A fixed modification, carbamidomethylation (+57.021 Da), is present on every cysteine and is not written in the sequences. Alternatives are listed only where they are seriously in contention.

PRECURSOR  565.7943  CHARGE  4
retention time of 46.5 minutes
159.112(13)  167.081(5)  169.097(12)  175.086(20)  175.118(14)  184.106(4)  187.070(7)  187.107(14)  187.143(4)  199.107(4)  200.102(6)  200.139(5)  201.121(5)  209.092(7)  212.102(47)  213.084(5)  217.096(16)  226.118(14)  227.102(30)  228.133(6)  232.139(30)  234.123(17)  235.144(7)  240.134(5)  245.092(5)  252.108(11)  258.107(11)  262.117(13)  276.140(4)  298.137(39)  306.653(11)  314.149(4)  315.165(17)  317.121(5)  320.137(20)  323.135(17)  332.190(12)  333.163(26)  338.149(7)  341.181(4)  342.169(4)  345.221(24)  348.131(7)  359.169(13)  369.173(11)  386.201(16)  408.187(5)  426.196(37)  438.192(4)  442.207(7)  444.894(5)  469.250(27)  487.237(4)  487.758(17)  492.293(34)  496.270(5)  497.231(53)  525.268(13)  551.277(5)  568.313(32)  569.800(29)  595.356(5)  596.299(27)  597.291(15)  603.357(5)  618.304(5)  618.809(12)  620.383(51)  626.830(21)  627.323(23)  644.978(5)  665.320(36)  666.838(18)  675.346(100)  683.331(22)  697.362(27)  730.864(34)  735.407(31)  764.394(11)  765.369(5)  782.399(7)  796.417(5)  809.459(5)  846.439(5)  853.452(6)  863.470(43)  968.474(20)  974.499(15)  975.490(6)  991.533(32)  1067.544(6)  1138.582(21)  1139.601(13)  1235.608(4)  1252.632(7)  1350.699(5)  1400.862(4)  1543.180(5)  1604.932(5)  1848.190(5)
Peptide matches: {"APEAQVSVQPNFQQDKFLGR at M+1": 0.90}
Formula: C100H155N29O31 | Monoisotopic mass: 2258.1444 Da | Intensity explained: 67% | Organism: Homo sapiens | Residues whose order the peaks leave open: A1-P2
Fragment matches:
int(VS-CO) 159.112
b2 169.097
y1 175.118
int(PN-CO) 184.106
int(VS) 187.107
int(PE-CO) 199.107
int(AQ) 200.102
int(QV-CO) 200.139
int(PE-H2O) 209.092
int(PN) 212.102
int(QP) 226.118
int(PE) 227.102
int(QV) 228.133
y2 232.139
int(NF-CO) 234.123
int(NF) 262.117
b3 298.137
int(QVS) 315.165
a4 341.181
y3 345.221
int(PNF) 359.169
b4 369.173
int(AQVS) 386.201
int(PEAQ) 426.196
y8-NH3++ 487.758
y4 492.293
y8++ 496.270
b5 497.231
y9++ 569.800
b6 596.299
y5-NH3 603.357
y10-NH3++ 618.304
y10-NH3++ iso1 618.809
y5 620.383
b7-H2O 665.320
y11-NH3++ 666.838
y11++ 675.346
b7 683.331
y12-NH3++ 730.864
y6 735.407
b8-H2O 764.394
b8-NH3 765.369
b8 782.399
y7-NH3 846.439
y7 863.470
y8-NH3 974.499
y8 991.533
y9 1138.582
y10-NH3 1235.608
y10 1252.632

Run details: Sample origin: Homo sapiens. The sample: material: urine; method: MStern blot, Q Exactive, 75 min gradient, DDA. The experiment used HCD for fragmentation.